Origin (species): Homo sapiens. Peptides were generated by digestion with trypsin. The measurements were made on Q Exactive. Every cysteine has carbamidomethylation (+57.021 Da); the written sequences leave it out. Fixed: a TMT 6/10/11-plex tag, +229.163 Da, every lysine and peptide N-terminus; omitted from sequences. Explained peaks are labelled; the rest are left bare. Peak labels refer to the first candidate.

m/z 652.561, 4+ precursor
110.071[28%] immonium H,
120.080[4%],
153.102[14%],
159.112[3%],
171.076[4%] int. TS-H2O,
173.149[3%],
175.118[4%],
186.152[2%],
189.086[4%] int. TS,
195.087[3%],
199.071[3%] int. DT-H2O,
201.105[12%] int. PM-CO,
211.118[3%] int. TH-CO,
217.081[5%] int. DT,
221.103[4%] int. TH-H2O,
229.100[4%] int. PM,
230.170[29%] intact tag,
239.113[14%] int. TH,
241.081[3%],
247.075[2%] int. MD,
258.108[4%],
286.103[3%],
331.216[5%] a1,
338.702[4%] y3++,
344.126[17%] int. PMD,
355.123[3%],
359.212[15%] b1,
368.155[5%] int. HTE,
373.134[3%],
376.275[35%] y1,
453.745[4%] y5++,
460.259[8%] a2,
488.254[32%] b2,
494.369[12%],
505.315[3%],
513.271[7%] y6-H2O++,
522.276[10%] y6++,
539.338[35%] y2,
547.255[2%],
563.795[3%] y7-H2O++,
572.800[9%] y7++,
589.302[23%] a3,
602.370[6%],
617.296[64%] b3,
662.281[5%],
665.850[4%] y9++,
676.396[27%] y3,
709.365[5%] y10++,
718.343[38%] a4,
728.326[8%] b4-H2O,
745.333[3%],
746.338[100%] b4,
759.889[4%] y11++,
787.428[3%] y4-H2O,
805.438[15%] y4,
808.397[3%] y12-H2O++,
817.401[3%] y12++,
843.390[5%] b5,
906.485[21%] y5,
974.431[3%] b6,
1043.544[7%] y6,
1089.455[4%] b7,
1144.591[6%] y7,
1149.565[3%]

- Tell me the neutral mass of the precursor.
  M = (m/z − 1.00728) × 4 = 2606.215 Da.

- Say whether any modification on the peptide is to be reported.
  No, none.

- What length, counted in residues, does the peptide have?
  18 residues long.

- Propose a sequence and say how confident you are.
  EEEEPMDTSSVTHTEHYK
Estimated probability: 0.99

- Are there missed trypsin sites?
  No.

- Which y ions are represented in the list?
  y1, y2, y3, y4, y5, y6, y7, y9, y10, y11 and y12.